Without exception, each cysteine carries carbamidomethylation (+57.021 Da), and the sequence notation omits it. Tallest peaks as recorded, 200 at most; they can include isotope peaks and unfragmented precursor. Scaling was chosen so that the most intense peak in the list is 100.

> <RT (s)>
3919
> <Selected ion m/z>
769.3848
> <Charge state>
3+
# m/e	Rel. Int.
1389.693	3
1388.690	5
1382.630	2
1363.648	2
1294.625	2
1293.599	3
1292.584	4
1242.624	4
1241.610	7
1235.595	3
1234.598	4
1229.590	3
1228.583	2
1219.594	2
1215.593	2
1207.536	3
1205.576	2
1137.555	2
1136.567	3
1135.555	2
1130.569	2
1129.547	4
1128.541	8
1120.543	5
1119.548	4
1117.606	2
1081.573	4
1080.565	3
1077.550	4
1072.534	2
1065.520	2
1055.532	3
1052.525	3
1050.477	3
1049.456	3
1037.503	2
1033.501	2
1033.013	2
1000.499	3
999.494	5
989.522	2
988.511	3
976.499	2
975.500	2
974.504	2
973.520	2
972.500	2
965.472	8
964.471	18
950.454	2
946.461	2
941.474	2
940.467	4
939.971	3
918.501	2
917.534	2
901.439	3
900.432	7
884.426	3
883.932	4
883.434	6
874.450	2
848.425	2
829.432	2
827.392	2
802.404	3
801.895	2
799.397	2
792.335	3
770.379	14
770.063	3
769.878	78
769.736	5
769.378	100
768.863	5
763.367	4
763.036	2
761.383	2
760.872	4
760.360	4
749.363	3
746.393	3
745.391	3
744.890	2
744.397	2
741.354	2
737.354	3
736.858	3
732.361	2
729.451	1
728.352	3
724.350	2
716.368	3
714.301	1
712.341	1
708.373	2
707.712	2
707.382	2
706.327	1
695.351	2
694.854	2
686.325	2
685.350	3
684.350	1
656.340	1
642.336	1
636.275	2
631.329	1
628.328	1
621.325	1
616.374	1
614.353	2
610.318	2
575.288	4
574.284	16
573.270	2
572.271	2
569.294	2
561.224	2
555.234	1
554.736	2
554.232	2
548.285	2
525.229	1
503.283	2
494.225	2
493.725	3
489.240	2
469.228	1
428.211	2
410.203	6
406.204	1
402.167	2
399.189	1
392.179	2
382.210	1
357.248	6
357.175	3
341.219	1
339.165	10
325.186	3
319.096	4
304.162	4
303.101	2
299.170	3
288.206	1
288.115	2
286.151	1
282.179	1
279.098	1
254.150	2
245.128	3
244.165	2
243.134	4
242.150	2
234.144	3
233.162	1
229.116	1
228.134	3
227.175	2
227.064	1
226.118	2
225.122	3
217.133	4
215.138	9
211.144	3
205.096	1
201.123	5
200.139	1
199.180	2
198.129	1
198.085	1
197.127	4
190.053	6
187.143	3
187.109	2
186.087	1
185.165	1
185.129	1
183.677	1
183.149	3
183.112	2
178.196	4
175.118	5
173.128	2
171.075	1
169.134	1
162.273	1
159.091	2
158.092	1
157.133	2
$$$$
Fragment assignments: 234.144 is y2; 548.285 is y4; 685.350 is y5; 900.432 is y7; 999.494 is y8; 1128.541 is y9; 1241.610 is y10; 621.325 is y10²⁺; 1388.690 is y11; 694.854 is y11²⁺; 744.397 is y12²⁺; 801.895 is y13²⁺; 883.434 is y14²⁺; 939.971 is y15²⁺; 975.500 is y16²⁺; 243.134 is b2; 357.175 is b3; 428.211 is b4; 1065.520 is b9; 686.325 is y11-NH3²⁺; 225.122 is b2-H2O; 339.165 is b3-H2O; 410.203 is b4-H2O; 964.471 is b16-NH3²⁺; 215.138 is a2; 763.367 is p-H2O³⁺; 299.170 is internal LNA; 392.179 is internal LYD; 159.091 is imm W; 695.351 is y11²⁺ M+1; 802.404 is y13²⁺ M+1; 883.932 is y14²⁺ M+1; 884.426 is y14²⁺ M+2; 901.439 is y7 M+1; 940.467 is y15²⁺ M+1; 1000.499 is y8 M+1; 1129.547 is y9 M+1; 1242.624 is y10 M+1; 1389.693 is y11 M+1
Likeliest peptide: ELNALYDVFLEVSQHWQSK, almost certain, 99%
Mods: none
Precursor mass error: -2.3 ppm
Explained intensity: 22%
Bond coverage: 14 of 18
Residues the ladder does not order: E1-L2, S13-Q14, W16-Q17, S18-K19

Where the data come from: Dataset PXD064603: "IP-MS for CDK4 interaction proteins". Organism of origin: Homo sapiens. Sample conditions: strain: HEK-293T; material: cells; genotype: Flag empty vector; treatment: anti-Flag immunoprecipitation; time: 48 h after transfection; extract: Flag M2-agarose pull-down, SDS-PAGE. Proteins were digested with trypsin. Spectra were recorded on Orbitrap Fusion Lumos using HCD fragmentation.